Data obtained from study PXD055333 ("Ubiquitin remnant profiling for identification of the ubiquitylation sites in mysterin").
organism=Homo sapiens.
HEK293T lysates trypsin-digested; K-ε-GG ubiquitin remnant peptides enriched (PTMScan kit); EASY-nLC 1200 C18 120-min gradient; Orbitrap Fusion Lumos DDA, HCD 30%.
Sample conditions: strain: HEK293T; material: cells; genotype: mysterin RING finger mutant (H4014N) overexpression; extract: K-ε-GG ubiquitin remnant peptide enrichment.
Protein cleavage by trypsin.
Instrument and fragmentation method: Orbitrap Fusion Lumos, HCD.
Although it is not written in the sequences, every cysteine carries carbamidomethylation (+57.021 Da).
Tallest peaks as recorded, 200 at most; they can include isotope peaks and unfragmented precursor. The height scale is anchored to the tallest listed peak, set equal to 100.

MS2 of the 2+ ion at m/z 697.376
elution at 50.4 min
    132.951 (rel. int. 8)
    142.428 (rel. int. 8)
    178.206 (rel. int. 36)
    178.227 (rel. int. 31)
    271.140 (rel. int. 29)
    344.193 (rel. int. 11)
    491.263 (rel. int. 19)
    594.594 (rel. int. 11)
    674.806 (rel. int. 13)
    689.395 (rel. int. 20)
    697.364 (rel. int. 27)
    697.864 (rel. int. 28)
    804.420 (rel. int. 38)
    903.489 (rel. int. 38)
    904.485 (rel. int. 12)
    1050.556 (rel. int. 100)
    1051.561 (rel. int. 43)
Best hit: TK[GG]FVDGVSTVAR (90%)
PTMs: a diglycine remnant of ubiquitin on K2
Cleavages seen: 4 of 11
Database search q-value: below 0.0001
Taxon: Homo sapiens
Matched peaks:
mz,ion
689.395,y7
804.420,y8
903.489,y9
1050.556,y10
344.193,b2
491.263,b3
904.485,y9+i
1051.561,y10+i